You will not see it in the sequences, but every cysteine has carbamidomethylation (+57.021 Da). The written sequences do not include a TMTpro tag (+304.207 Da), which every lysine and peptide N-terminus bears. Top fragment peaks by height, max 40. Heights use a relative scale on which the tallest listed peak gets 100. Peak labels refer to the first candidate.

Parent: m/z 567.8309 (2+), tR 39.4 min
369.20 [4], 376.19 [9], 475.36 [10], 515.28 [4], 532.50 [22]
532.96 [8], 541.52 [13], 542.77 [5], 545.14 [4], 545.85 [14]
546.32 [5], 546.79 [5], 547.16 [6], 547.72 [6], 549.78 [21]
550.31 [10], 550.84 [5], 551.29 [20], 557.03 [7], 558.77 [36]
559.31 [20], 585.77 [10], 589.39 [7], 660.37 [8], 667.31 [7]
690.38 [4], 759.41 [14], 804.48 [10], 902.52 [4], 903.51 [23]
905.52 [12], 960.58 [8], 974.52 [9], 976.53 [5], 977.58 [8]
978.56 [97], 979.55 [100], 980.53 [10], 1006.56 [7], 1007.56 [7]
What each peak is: 376.19 -> b1, 475.36 -> b2, 546.32 -> y6, 558.77 -> prec-H2O^2, 589.39 -> b3, 660.37 -> y7, 690.38 -> b4, 759.41 -> y8, 804.48 -> b6, 903.51 -> b7, 960.58 -> b8
Sequence: AVNTGGVGR (confidence 99%)
Chemical formula: C41[13C]7H84N14[15N]2O15
Error: -0.5 ppm
Cleavages seen: 7 of 8
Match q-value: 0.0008
Source protein: Formaldehyde dehydrogenase MscR, NAD/mycothiol-dependent / S-nitrosomycothiol reductase MscR (KY5_1139, A0A291Q3T2)
Protein positions: 171-179
Observed mass: 1133.647 Da
Peptide ends: one end was not made by the enzyme
Residues the ladder does not order: none

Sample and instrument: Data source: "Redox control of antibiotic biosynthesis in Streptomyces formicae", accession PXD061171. Taxonomy: Streptomyces formicae. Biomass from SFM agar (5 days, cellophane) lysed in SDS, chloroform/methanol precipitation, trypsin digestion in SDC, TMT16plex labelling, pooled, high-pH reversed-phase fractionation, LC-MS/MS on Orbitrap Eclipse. Sample details: material: whole-cell biomass; medium: SFM agar; time: 5 days growth. Proteolysis was carried out with trypsin. Tandem mass spectra were obtained on Orbitrap Eclipse by means of CID fragmentation. Fragment tolerance: 0.5 m/z.